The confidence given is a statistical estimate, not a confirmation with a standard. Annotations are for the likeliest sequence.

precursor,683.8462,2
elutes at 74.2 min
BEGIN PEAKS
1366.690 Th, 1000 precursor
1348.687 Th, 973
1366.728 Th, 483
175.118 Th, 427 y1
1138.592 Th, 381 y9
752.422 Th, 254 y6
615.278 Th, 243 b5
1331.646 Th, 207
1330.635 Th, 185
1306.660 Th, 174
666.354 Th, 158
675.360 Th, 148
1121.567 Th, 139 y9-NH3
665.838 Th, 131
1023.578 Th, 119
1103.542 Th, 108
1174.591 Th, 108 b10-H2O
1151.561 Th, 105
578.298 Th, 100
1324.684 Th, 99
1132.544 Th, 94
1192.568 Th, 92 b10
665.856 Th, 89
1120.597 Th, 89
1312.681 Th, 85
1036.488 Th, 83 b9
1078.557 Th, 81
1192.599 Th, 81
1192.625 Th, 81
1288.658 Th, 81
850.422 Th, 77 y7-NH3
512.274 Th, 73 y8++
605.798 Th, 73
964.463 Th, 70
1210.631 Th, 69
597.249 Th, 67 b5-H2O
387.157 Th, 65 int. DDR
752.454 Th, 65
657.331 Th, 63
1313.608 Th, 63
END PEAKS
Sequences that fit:
1. IDDRDHLGNRR (confidence 99%)
Mods: none
Formula: C54H91N23O19
Calculated mass: 1365.6862 Da
Explained intensity: 43%
Cleavages seen: 5 of 10
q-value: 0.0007
Source protein: Bifunctional DNA-directed RNA polymerase subunit beta-beta' (rpoBC, O25806)
Position in protein: 454-464
Protein's organism: Helicobacter pylori
Residues whose order the peaks leave open: I1-D2, R4-D5, H6-N9

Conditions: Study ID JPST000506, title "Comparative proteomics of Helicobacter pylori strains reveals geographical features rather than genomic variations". The sample: organism: Helicobacter pylori. Enzyme used for proteolysis: trypsin.